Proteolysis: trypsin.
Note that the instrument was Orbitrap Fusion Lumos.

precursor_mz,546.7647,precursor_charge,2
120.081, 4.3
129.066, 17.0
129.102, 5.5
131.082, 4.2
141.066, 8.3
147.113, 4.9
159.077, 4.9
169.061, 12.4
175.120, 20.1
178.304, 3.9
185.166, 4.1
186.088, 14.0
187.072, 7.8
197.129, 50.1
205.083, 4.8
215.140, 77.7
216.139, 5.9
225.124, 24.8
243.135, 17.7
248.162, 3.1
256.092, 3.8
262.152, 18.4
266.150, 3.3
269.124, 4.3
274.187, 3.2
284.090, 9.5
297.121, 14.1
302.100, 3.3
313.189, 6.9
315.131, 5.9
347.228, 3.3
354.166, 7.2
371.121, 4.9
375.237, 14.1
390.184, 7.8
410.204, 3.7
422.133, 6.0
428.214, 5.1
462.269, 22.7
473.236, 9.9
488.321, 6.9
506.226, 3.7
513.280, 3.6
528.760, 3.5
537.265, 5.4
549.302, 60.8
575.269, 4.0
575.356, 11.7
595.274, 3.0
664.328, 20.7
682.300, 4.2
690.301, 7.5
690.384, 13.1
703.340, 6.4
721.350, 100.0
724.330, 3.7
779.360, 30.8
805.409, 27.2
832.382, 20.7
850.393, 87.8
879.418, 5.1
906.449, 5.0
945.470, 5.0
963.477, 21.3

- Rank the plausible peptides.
  ELEGDSSLSR
Certainty: high
Alternatives: none

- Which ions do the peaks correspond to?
  175.120 (y1 +R) | 262.152 (y2 +S) | 375.237 (y3 +L) | 462.269 (y4 +S) | 549.302 (y5 +S) | 664.328 (y6 +D) | 721.350 (y7 +G) | 850.393 (y8 +E) | 963.477 (y9 +L) | 243.135 (b2 +EL) | 266.150 (y5-H2O^2+) | 703.340 (y7-H2O) | 832.382 (y8-H2O) | 945.470 (y9-H2O) | 473.236 (y9-H2O^2+) | 225.124 (b2-H2O) | 354.166 (b3-H2O) | 215.140 (a2) | 159.077 (int. EG-CO) | 169.061 (int. EG-H2O) | 187.072 (int. EG) | 284.090 (int. EGD-H2O) | 302.100 (int. EGD)
Probably co-isolated: GAGTDDSTLVR (2+, m/z 546.27): 129.066 (b2) | 186.088 (b3) | 274.187 (y2) | 488.321 (y4) | 575.356 (y5) | 690.384 (y6) | 805.409 (y7)